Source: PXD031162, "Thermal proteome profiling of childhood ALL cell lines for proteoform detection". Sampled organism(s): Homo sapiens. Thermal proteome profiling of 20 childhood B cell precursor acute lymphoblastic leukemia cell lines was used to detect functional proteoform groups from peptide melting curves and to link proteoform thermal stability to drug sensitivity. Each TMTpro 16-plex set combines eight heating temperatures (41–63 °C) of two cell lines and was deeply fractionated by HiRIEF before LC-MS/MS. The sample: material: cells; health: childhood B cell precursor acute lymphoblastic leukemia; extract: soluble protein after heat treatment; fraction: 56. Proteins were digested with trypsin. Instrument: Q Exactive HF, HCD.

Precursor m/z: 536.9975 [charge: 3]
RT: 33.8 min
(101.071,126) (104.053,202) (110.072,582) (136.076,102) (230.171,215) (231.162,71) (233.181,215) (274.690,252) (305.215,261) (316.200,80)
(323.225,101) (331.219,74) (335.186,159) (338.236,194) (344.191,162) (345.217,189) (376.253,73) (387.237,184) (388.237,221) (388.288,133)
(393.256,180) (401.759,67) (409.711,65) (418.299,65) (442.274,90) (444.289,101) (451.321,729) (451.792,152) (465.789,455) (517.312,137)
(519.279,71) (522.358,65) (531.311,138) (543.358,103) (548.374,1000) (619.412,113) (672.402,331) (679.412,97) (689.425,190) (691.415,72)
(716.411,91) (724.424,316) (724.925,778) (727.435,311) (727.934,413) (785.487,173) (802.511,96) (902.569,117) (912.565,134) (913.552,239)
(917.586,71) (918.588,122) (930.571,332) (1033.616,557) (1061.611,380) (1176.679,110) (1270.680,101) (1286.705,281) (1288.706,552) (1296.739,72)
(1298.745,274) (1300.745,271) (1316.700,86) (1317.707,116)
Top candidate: (+304.21)-RVEIQMPK(+304.21) (confidence 0.99)
PTMs: a TMTpro tag on the N-terminus and a TMTpro tag on K8
Theoretical neutral mass: 1607.9678 Da
Mass error: +1.8 ppm
Protein match: Septin-9 (SEPTIN9, Q9UHD8)
Protein positions: 187-194
Protein's organism: Homo sapiens
Order not shown by the fragments: V2-E3
Peaks accounted for: imm(Q) 101.071, imm(M) 104.053, b1^2 231.162, y2^2 274.690, cleaved tag 305.215, b3^2 345.217, b4^2 401.759, y1 451.321, b5^2 465.789, b6^2 531.311, b2-17 543.358, y2 548.374, b3-17 672.402, y3 679.412, b3 689.425, b4-17 785.487, b4 802.511, b5-18 912.565, b5-17 913.552, b5 930.571, a6 1033.616, b6 1061.611